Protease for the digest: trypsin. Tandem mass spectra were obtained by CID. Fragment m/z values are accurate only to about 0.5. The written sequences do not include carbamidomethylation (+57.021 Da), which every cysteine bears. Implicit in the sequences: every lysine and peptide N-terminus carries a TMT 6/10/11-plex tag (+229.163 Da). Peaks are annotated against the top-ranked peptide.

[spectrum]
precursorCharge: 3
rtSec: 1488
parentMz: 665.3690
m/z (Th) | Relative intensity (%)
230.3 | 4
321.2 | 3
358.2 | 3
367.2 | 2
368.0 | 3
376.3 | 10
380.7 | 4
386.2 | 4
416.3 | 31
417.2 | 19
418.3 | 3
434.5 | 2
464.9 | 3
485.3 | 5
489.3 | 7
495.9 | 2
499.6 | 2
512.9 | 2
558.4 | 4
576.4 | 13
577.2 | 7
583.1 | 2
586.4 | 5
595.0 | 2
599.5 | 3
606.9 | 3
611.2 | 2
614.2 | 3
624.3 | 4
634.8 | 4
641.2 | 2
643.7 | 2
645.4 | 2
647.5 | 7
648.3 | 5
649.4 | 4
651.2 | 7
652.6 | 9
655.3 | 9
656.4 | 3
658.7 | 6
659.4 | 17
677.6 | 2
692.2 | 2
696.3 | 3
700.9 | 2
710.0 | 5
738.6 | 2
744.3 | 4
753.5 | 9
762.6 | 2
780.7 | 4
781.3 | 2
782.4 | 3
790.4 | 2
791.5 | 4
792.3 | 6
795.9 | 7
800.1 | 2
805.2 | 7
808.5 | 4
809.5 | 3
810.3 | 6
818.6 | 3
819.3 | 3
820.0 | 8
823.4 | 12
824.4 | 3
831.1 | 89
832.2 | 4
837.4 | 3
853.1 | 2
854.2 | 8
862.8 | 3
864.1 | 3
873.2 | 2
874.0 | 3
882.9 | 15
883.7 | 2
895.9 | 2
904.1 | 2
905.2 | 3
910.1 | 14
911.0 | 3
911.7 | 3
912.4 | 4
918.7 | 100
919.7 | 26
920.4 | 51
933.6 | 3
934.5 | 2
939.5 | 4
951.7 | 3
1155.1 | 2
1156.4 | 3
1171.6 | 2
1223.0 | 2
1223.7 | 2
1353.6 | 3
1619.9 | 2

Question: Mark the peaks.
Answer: {"376.3": "y1", "489.3": "y2", "576.4": "y3", "823.4": "y5", "1353.6": "y10", "677.6": "y10++", "805.2": "y12++", "386.2": "b2", "485.3": "b3", "738.6": "b5", "1171.6": "b9", "586.4": "b9++", "710.0": "b11++", "753.5": "b12++", "558.4": "y3-H2O", "624.3": "b4-NH3", "659.4": "precursor-H2O+++", "577.2": "y3 isotope", "824.4": "y5 isotope"}

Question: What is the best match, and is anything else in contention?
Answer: {"GVVRPSMSQCSSLK": "very high"}